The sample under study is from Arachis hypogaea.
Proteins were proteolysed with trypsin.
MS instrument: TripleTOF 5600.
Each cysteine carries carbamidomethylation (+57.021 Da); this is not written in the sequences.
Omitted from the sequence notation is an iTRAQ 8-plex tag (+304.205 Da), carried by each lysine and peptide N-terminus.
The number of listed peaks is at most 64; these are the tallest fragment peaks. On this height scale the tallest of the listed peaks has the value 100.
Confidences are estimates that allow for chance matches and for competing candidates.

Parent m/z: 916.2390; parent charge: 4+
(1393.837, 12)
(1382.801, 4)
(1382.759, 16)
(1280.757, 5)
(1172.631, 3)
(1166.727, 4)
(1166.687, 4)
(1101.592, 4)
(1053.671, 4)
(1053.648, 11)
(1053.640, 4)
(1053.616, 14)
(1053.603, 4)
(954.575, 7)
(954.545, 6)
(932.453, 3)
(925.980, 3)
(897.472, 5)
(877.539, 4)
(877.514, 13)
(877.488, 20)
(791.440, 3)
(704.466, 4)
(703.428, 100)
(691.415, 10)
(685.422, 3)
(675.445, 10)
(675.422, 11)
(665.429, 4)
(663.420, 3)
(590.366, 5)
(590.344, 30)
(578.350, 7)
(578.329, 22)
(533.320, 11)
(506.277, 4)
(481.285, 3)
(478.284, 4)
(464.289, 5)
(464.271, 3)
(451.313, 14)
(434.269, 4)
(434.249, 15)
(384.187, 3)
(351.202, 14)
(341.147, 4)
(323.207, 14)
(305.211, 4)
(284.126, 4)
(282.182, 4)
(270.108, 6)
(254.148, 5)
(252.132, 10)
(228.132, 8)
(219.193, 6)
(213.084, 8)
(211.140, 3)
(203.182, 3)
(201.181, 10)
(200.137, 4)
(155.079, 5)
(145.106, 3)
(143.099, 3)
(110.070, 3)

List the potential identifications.
EVGLPPGVLNILTGFGPDAGAPLASHPDVDK
Confidence: 99%

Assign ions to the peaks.
110.07	immonium H
200.14	internal LN-28
228.13	internal LN
252.13	internal PPG
254.15	internal PGV
270.11	internal GPD
282.18	internal APL
284.13	internal PDA
305.21	intact tag
341.15	internal GPDA
351.20	internal PPGV
434.25	b1
451.31	y1
464.29	internal PPGVL
533.32	b2
578.33	internal PPGVLN
590.34	b3
685.42	b4-18
703.43	b4
791.44	y13(2+)
877.49	y5
897.47	y15(2+)
925.98	y16(2+)
954.55	b7
1053.62	b8
1101.59	y7
1166.73	b9
1172.63	y8
1280.76	b10
1382.76	y10
1393.84	b11